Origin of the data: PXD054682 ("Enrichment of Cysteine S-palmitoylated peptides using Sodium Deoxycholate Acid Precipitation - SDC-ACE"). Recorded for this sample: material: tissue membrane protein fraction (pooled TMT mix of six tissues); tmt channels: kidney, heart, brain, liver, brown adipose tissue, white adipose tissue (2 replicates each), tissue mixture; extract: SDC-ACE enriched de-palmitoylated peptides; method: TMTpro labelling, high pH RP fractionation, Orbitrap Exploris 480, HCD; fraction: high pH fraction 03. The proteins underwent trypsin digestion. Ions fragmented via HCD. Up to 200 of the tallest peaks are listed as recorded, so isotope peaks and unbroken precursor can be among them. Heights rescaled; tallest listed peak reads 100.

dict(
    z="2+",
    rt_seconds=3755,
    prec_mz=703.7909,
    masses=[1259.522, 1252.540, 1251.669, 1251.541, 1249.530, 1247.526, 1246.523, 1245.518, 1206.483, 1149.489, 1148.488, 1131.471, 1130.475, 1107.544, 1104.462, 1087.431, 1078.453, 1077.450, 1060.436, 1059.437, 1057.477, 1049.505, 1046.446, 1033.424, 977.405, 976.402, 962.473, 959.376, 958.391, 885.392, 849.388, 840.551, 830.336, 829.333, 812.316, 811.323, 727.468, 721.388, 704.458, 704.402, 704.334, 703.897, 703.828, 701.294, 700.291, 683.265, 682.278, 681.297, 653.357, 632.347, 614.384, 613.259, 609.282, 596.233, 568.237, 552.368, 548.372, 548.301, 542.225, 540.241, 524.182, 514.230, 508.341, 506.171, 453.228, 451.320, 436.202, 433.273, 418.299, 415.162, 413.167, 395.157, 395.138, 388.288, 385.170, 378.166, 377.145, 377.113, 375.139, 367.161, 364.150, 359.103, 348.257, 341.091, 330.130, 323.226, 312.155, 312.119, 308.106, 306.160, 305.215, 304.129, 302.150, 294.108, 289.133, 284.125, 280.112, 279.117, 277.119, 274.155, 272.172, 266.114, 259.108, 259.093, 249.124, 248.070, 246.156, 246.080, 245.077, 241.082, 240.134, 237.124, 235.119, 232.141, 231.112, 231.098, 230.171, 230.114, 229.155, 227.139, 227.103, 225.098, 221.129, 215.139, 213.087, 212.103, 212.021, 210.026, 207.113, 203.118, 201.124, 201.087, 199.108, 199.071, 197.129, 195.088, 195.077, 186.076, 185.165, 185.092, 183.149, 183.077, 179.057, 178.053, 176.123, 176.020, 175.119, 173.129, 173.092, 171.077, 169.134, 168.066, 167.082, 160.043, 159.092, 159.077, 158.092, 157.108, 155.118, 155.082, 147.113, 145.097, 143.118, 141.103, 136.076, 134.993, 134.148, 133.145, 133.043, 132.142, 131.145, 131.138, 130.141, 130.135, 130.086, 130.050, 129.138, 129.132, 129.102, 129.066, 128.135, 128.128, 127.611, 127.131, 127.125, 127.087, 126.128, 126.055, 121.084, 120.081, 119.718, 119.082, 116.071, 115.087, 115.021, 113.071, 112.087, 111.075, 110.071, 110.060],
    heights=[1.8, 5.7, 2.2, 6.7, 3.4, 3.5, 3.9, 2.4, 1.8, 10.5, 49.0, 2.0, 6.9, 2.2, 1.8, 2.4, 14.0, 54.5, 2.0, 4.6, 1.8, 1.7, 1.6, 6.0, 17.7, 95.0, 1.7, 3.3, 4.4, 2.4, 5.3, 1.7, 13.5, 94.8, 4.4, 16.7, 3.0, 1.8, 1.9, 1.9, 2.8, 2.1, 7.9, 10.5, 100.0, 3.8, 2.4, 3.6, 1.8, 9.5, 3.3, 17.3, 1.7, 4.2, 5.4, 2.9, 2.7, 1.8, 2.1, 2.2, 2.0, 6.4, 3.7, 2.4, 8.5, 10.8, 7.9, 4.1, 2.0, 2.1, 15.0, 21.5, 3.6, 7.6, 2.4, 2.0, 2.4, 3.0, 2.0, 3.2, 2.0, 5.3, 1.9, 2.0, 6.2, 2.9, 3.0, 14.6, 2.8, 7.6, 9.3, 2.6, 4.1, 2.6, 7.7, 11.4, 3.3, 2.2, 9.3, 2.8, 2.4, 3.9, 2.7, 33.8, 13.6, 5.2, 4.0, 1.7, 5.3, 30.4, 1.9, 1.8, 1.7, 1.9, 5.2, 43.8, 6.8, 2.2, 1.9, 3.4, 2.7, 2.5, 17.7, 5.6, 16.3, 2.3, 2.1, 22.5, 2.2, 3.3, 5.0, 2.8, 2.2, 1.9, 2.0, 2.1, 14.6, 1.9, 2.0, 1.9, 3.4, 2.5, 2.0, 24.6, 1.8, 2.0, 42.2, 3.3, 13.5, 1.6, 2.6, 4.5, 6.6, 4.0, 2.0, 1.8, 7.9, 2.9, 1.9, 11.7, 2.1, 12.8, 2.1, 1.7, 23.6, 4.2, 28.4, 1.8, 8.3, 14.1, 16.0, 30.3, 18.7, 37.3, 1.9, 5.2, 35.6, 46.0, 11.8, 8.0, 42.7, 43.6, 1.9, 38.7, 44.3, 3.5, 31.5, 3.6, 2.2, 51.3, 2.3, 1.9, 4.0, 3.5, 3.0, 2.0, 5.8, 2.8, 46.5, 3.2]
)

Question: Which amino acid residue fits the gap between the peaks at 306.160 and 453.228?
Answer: gap=147.068; residue=phenylalanine (F); residue mass=147.068

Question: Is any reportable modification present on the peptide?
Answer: Yes, specifically carbamidomethylation on C8.

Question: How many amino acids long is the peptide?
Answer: 11 residues long.

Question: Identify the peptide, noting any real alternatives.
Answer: EEATFESC(+57.02)FMR (99%)

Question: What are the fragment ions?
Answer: immonium R-NH3 112.087, immonium F 120.081, immonium F isotope 121.084, immonium C(cam) 133.043, int AT-CO 145.097, int AT-H2O 155.082, y1-H2O 157.108, y1-NH3 158.092, int AT 173.092, y1 175.119, y1 isotope 176.123, int EA-H2O 183.077, int EA 201.087, int TF-CO 221.129, a2 231.098, int TF-H2O 231.112, b2-H2O 241.082, int SC(+57.02) 248.070, int TF 249.124, b2 259.093, int FE-H2O 259.108, int FE 277.119, int FM 279.117, int C(+57.02)F-CO 280.112, y2-NH3 289.133, y2 306.160, int C(+57.02)F 308.106, b3-H2O 312.119, b3 330.130, int ESC(+57.02)-H2O 359.103, int FES 364.150, int ESC(+57.02) 377.113, int TFE 378.166, int SC(+57.02)F 395.138, b4-H2O 413.167, y3-NH3 436.202, y3 453.228, int FESC(+57.02) 524.182, y4-NH3 596.233, y4 613.259, y5-H2O 682.278, y5-NH3 683.265, y5 700.291, y5 isotope 701.294, y6-H2O 811.323, y6 829.333, y6 isotope 830.336, y7-H2O 958.391, y7-NH3 959.376, y7 976.402, y7 isotope 977.405, y8-H2O 1059.437, y8-H2O isotope 1060.436, y8 1077.450, y8 isotope 1078.453, y9-H2O 1130.475, y9-H2O isotope 1131.471, y9 1148.488, y9 isotope 1149.489, y10-H2O 1259.522

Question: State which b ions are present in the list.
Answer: b2 and b3.

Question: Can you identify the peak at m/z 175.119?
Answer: That peak, m/z 175.119, is y1: the last residue (R), charge 1+.